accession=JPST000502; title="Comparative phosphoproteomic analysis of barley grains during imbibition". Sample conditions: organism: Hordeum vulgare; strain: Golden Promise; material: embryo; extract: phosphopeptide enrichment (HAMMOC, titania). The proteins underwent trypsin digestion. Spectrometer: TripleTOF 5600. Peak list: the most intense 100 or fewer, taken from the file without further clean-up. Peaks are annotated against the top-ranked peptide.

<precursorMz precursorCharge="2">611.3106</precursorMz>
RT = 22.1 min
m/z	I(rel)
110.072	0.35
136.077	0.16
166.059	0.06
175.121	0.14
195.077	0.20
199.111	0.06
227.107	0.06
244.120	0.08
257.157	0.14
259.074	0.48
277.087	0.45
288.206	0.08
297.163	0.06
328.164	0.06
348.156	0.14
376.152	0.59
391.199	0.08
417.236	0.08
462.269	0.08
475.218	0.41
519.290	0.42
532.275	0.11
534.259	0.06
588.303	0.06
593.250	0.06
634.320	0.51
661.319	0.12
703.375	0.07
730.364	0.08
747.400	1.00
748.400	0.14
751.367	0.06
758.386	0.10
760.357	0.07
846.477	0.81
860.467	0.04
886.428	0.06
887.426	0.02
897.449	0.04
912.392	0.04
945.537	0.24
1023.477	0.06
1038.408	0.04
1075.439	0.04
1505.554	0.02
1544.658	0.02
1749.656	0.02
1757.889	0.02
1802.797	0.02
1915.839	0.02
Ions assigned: y(1) 175.12; y(4) 462.27; y(5) 519.29; y(6) 634.32; y(7) 747.40; y(8) 846.48; y(9) 945.54; b(2) 277.09; b(3) 376.15; b(4) 475.22; b(5) 588.30; b(7) 760.36; y(2)-NH3 257.16; y(7)-NH3 730.36; b(2)-H2O 259.07; a(3) 348.16; y(7) 13C 748.40
Interpretation: (ac)-SM(ox)VVLDGSTVR (99%)
Calculated mass: 1220.6071 Da
Error: -0.4 ppm
Share of listed intensity explained: 71%
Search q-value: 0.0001
Precursor neutral mass: 1220.607 Da